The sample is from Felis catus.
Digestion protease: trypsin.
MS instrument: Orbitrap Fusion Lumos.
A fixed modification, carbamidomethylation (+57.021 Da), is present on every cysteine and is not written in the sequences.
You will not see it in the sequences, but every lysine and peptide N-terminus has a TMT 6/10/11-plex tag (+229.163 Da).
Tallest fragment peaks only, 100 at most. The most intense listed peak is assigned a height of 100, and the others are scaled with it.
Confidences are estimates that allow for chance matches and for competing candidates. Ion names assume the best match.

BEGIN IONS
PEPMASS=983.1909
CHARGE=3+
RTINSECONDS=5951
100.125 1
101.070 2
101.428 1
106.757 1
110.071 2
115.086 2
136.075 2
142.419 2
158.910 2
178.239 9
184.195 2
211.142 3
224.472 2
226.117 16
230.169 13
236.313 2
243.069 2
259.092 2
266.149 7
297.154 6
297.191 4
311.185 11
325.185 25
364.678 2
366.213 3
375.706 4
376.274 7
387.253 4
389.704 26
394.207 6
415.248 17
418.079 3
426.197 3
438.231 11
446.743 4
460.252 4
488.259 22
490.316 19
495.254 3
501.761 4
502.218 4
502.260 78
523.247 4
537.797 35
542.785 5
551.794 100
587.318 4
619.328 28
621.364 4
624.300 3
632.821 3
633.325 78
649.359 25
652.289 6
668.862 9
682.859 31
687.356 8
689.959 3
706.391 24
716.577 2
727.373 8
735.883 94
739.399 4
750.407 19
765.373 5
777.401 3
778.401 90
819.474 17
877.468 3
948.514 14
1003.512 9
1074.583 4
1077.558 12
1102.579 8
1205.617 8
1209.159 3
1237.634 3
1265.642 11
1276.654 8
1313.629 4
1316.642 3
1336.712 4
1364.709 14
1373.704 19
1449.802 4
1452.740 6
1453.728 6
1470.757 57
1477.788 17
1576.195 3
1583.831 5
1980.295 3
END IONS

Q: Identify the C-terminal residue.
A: The residue is lysine (K).

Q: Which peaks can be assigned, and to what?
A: y1 376.274, y2 490.316, y4 706.391, y5 819.474, y6 948.514, y7 1077.558, y8 1205.617, y9 1276.654, y10 1373.704, y10²⁺ 687.356, y11 1470.757, y11²⁺ 735.883, y12 1583.831, b2 415.248, b4 649.359, b4²⁺ 325.185, b5 778.401, b5²⁺ 389.704, b6²⁺ 438.231, b7 1003.512, b7²⁺ 502.260, b8 1102.579, b8²⁺ 551.794, b9 1265.642, b9²⁺ 633.325, b10 1364.709, b10²⁺ 682.859, b11 1477.788, b11²⁺ 739.399, y11-H2O 1452.740, y11-NH3 1453.728, y11-NH3²⁺ 727.373, b8-H2O²⁺ 542.785, a2 387.253, a4 621.364, a5 750.407, a8 1074.583, a10 1336.712, a11 1449.802, int LP 211.142, int QP 226.117, int EE 259.092, int PPA 266.149, int PAQ 297.154, int PPAQ 394.207, int PAQE 426.197, int PPAQE 523.247, int PQVYV 587.318, int PPAQEE 652.289, Imm-Q 101.070, Imm-H 110.071, Imm-Y 136.075, whole tag 230.169

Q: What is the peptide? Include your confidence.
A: GQPHEPQVYVLPPAQEELSENK (prob. 0.99)